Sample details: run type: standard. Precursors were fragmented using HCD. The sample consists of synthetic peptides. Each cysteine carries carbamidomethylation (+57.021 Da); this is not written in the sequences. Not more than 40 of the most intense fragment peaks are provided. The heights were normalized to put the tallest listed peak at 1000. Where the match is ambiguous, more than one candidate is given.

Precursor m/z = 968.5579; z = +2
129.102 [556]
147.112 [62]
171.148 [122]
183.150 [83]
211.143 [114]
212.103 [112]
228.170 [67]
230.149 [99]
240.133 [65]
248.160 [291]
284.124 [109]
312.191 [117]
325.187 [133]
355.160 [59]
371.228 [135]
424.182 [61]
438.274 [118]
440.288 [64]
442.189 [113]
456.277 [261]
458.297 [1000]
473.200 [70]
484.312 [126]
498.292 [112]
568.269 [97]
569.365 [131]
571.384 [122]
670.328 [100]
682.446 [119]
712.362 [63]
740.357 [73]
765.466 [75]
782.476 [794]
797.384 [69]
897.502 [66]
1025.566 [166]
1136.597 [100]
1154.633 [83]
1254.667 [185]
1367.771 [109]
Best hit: VVKELLTQGADPNLPLTK, probability 98%
Mods: none; Calculated monoisotopic mass: 1935.1041 Da; Mass error: -1.5 ppm; Backbone bonds with an ion: 10 of 17; Order taken from the database: V1-E4, T7-Q8, G9-A10, P12-N13, P15-L16
Ion assignments: 147.112 -> y1 | 248.160 -> y2 | 458.297 -> y4 | 571.384 -> y5 | 782.476 -> y7 | 897.502 -> y8 | 1025.566 -> y10 | 1254.667 -> y12 | 1367.771 -> y13 | 456.277 -> b4 | 569.365 -> b5 | 682.446 -> b6 | 1154.633 -> b11 | 129.102 -> y1-H2O | 230.149 -> y2-H2O | 440.288 -> y4-H2O | 765.466 -> y7-NH3 | 1136.597 -> y11-NH3 | 438.274 -> b4-H2O | 171.148 -> a2 | 183.150 -> int LP-CO | 211.143 -> int LP | 212.103 -> int PN | 228.170 -> int VK | 284.124 -> int ADP | 312.191 -> int PLT | 325.187 -> int PNL | 371.228 -> int KEL | 484.312 -> int KELL